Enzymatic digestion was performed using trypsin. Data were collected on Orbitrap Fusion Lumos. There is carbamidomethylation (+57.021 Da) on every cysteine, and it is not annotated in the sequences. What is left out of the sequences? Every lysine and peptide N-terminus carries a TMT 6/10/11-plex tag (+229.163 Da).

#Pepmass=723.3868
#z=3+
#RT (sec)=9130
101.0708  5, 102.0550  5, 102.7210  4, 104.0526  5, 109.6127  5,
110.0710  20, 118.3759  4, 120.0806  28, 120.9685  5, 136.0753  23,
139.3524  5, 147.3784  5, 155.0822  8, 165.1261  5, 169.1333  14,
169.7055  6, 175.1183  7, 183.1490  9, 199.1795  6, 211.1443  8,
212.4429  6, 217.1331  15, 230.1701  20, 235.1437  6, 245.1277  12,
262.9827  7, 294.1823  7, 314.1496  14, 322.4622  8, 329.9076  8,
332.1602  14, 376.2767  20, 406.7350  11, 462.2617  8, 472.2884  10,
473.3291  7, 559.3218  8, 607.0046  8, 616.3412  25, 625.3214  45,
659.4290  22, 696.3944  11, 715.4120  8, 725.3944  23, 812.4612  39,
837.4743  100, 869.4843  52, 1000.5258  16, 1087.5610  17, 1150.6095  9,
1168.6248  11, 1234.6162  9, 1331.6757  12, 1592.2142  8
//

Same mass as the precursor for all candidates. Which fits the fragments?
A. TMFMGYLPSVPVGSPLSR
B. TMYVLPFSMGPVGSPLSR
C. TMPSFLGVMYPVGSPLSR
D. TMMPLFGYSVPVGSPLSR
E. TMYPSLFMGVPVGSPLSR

Answer: B, TMYVLPFSMGPVGSPLSR. Count of matched b and y ions: 8 for A, 16 for B, 8 for C, 8 for D and 9 for E.

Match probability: 99%
Ion assignments: 837.4743 is b_5+; 869.4843 is y_9+; 625.3214 is b_3+; 812.4612 is y_8+; 120.0806 is imm F; 616.3412 is y_6+; 136.0753 is imm Y; 230.1701 is cleaved tag; 1087.5610 is y_11+; 1000.5258 is y_10+; 314.1496 is int. PFS-H2O; 332.1602 is int. PFS; 1331.6757 is y_13+; 245.1277 is y_2-NH3+; 1168.6248 is b_8+; 406.7350 is y_8++; 472.2884 is y_4+; 1234.6162 is y_12+; 1150.6095 is b_8-H2O+; 183.1490 is int. LP-CO; 462.2617 is b_2+; 559.3218 is y_5+; 211.1443 is int. LP; 715.4120 is y_7+; 155.0822 is int. GP; 175.1183 is y_1+; 104.0526 is imm M